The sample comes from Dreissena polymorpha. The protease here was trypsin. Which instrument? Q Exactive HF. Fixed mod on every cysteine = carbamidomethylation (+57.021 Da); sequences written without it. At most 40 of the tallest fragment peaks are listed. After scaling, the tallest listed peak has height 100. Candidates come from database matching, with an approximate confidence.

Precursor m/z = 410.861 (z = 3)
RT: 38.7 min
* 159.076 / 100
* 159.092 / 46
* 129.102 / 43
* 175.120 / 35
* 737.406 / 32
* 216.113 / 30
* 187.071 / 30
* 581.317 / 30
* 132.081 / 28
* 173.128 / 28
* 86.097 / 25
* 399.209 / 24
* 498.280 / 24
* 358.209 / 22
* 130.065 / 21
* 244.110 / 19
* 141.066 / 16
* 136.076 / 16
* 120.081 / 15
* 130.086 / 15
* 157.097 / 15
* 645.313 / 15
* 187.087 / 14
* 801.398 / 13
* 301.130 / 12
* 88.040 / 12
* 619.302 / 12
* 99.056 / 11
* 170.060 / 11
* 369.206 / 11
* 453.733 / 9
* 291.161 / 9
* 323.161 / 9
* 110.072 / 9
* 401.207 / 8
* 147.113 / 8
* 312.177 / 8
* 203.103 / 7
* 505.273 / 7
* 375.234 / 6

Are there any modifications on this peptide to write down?
The answer is yes: oxidation on M7.

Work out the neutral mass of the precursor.
It is 1229.561 Da, since (m/z − 1.00728) × 3 gives that value.

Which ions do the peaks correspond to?
175.120 -> y1, 312.177 -> y2, 399.209 -> y3, 498.280 -> y4, 645.313 -> y5, 323.161 -> y5^2, 801.398 -> y7, 401.207 -> y7^2, 187.071 -> b2, 581.317 -> y5-CH4SO, 291.161 -> y5-CH4SO^2, 737.406 -> y7-CH4SO, 369.206 -> y7-CH4SO^2, 88.040 -> a1, 159.076 -> a2, 129.102 -> internal GV-CO, 157.097 -> internal GV, 216.113 -> internal GW-CO, 244.110 -> internal GW, 301.130 -> internal GWG, 110.072 -> imm H, 159.092 -> imm W

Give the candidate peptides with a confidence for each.
DAGWGVM[Oxidation]VSHR (99%)

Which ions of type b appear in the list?
b2.

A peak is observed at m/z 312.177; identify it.
The peak at m/z 312.177 is the ion y2, which here means the last 2 residues (HR), charge 1+.

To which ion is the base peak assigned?
Peak m/z 159.076 -> a2: the first 2 residues (DA), charge 1+, minus CO.

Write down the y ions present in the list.
y1, y2, y3, y4, y5 and y7.